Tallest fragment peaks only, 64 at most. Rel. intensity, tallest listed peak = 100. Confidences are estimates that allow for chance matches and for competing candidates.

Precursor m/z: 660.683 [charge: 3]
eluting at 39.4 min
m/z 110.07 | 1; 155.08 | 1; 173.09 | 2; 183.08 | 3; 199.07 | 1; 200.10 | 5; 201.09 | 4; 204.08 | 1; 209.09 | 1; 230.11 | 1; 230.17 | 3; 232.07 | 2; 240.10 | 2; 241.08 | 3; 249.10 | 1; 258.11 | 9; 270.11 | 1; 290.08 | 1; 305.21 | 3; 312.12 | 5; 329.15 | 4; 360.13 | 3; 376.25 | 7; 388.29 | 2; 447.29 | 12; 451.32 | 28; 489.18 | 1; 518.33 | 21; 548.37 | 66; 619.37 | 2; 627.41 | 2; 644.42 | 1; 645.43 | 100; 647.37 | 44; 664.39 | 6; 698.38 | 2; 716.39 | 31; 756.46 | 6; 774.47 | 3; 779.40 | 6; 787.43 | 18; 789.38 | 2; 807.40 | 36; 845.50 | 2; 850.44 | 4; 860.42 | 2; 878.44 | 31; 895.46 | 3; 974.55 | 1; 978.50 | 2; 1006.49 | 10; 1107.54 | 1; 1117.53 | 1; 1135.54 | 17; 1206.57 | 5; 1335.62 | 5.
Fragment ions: 451.32 (y1+ +K[TMTpro]) | 548.37 (y2+ +P) | 645.43 (y3+ +P) | 774.47 (y4+ +E) | 845.50 (y5+ +A) | 974.55 (y6+ +E) | 376.25 (b1+ +[TMTpro]-A) | 447.29 (b2+ +A) | 518.33 (b3+ +A) | 647.37 (b4+ +E) | 807.40 (b5+ +C[Carbamidomethyl]) | 878.44 (b6+ +A) | 1006.49 (b7+ +Q) | 1135.54 (b8+ +E) | 1206.57 (b9+ +A) | 1335.62 (b10+ +E) | 627.41 (y3-H2O+) | 756.46 (y4-H2O+) | 789.38 (b5-H2O+) | 860.42 (b6-H2O+) | 1117.53 (b8-H2O+) | 619.37 (a4+) | 779.40 (a5+) | 850.44 (a6+) | 978.50 (a7+) | 1107.54 (a8+) | 173.09 (internal-AE-CO) | 183.08 (internal-AE-H2O) | 200.10 (internal-AQ) | 201.09 (internal-AE) | 204.08 (internal-C[Carbamidomethyl]A-CO) | 230.11 (internal-QE-CO) | 232.07 (internal-C[Carbamidomethyl]A) | 240.10 (internal-QE-H2O) | 258.11 (internal-QE) | 290.08 (internal-EC[Carbamidomethyl]) | 329.15 (internal-AQE) | 360.13 (internal-C[Carbamidomethyl]AQ) | 489.18 (internal-EC[Carbamidomethyl]AQ) | 305.21 (tag ion)
Best hit: [TMTpro]-AAAEC[Carbamidomethyl]AQEAEPPK[TMTpro] (very strong)
Mods: a TMTpro tag on the N-terminus, carbamidomethylation on C5 and a TMTpro tag on K13; Elemental formula: C72[13C]14H140N18[15N]4O28S; Calculated mass: 1979.0279 Da; Bonds covered: 12 of 12; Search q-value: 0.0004; Organism: Rattus norvegicus; Residues whose order the peaks leave open: none

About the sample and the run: The origin of the sample is Rattus norvegicus. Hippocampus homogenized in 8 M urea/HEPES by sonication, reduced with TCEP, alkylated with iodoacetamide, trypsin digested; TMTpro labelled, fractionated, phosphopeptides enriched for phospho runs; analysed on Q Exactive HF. Enzymatic digestion was performed using trypsin. Acquisition instrument: Q Exactive HF.